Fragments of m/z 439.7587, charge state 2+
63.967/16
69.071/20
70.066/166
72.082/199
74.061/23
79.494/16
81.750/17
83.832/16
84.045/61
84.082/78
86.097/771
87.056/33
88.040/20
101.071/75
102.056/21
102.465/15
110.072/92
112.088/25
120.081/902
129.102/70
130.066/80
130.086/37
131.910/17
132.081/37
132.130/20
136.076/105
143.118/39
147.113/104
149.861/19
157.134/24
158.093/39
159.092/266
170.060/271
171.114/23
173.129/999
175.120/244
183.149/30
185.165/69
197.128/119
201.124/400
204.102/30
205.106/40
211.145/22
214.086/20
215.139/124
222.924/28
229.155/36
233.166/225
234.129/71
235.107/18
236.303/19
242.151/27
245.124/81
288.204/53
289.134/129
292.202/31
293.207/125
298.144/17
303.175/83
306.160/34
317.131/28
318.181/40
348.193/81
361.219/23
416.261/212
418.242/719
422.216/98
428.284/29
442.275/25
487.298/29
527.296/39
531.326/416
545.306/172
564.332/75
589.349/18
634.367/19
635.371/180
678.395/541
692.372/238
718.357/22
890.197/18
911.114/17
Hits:
- SLFLGVSR, probability 98%
Molecular formula: C40H67N11O11
Theoretical neutral mass: 877.5022 Da
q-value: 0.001
Source protein: Cytochrome P450 (SMACR_00598, A0A8S8ZMZ3)
Taxon: Sordaria macrospora
Observed mass: 877.503 Da
Stretches of unproven order: S1-L2, V6-S7
Fragment matches: 72.082 -> immonium V; 86.097 -> immonium L/I; 112.088 -> immonium R-NH3; 120.081 -> immonium F; 143.118 -> int(LG-CO); 158.093 -> y1-NH3; 171.114 -> int(LG); 173.129 -> a2; 175.120 -> y1; 201.124 -> b2; 245.124 -> y2-NH3; 318.181 -> int(FLG); 348.193 -> b3; 361.219 -> y3; 418.242 -> y4; 531.326 -> y5; 678.395 -> y6

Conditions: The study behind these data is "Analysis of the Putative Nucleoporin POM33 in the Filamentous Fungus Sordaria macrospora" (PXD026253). Sample origin: Sordaria macrospora. Sample conditions: material: mycelium; medium: biomalt maize medium (BMM), liquid; time: 3 days growth; extract: anti-TagRFP-T pulldown, in-gel tryptic digest. Proteolytic enzyme: trypsin. The instrument was Q Exactive HF. These are deconvoluted peaks, so an ion of higher charge, the precursor included, can appear at its 1+ m/z.